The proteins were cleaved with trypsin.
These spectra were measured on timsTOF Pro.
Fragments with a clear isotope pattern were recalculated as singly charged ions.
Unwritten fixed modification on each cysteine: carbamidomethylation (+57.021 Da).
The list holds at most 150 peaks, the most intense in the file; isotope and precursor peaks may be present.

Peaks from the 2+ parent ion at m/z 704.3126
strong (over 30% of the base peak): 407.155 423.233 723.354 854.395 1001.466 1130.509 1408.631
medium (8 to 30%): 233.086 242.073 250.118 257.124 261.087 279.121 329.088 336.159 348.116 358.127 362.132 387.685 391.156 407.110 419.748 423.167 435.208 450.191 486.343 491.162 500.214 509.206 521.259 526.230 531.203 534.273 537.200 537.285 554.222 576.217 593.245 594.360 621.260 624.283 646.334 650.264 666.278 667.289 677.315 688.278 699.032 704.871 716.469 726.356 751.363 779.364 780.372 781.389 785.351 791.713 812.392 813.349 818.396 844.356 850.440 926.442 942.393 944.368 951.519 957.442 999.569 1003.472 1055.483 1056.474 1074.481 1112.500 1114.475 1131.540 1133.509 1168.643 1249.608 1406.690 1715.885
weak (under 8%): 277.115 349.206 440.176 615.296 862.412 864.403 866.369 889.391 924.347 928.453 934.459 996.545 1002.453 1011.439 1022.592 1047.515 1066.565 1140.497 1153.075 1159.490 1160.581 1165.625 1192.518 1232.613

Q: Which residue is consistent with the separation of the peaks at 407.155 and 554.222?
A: The distance between the peaks is 147.067, which fits the residue mass of phenylalanine (F), 147.068.

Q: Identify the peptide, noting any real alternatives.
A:
1. NYEFMWNPHLG (99%)

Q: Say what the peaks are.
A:
423.233,y4+
723.354,y6+
854.395,y7+
1001.466,y8+
1130.509,y9+
407.155,b3+
554.222,b4+
1112.500,y9-H2O+
261.087,b2-NH3+
537.200,b4-NH3+
250.118,a2+
526.230,a4+

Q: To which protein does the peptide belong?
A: Creatine kinase B-type (Ckb, Q04447), residues 268 to 278.

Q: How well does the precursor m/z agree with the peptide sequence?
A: The m/z should be 704.3112 in theory, so the error is +2.1 ppm.